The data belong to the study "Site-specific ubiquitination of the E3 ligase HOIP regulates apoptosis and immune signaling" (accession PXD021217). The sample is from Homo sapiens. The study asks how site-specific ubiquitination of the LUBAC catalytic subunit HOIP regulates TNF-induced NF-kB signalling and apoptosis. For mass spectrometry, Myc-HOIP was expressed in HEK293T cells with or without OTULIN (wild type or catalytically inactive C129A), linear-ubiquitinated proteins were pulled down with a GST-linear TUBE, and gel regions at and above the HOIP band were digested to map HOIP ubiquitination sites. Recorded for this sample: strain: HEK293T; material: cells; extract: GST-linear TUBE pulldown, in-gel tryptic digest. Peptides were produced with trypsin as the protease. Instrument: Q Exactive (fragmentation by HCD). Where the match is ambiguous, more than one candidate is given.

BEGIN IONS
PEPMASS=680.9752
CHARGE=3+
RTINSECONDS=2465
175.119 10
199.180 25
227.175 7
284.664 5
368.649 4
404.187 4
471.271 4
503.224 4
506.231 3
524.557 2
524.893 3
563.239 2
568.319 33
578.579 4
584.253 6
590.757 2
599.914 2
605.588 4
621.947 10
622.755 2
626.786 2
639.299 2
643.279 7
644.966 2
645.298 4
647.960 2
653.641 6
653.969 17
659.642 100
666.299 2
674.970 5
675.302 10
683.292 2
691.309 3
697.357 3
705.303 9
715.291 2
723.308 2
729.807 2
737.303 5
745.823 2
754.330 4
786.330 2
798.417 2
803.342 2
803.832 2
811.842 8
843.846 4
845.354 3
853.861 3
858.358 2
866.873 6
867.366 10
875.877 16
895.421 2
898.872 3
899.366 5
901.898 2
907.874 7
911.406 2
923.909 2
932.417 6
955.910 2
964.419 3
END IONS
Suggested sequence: none found